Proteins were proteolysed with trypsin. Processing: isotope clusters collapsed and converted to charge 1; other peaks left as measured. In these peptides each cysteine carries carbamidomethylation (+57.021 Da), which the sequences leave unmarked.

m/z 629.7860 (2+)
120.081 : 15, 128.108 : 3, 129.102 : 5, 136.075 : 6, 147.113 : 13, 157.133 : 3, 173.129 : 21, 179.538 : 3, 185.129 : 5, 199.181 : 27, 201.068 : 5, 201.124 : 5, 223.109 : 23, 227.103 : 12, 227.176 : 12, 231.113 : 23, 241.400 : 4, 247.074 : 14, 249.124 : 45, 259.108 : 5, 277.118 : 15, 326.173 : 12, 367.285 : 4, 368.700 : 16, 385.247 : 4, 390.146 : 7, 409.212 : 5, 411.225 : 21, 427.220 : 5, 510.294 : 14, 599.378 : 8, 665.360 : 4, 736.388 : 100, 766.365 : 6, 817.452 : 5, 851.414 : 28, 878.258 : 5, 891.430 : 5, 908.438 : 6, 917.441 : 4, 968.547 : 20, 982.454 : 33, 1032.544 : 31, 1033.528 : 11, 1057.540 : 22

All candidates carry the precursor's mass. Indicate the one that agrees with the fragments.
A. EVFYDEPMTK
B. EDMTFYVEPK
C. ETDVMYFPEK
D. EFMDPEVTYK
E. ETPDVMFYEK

EFMDPEVTYK, choice D. b and y ions matched: 1 for A, 1 for B, 1 for C, 8 for D and 1 for E.

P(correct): 0.99
Fragment ions: 120.081 = Imm-F, 129.102 = y1-H2O, 136.075 = Imm-Y, 147.113 = y1, 173.129 = int(VT-CO), 201.124 = int(VT), 227.103 = int(PE), 247.074 = int(MD), 249.124 = a2, 259.108 = b2-H2O, 277.118 = b2, 326.173 = int(PEV), 368.700 = y6++, 390.146 = b3-H2O, 411.225 = y3, 427.220 = int(PEVT), 510.294 = y4, 736.388 = y6, 851.414 = y7, 982.454 = y8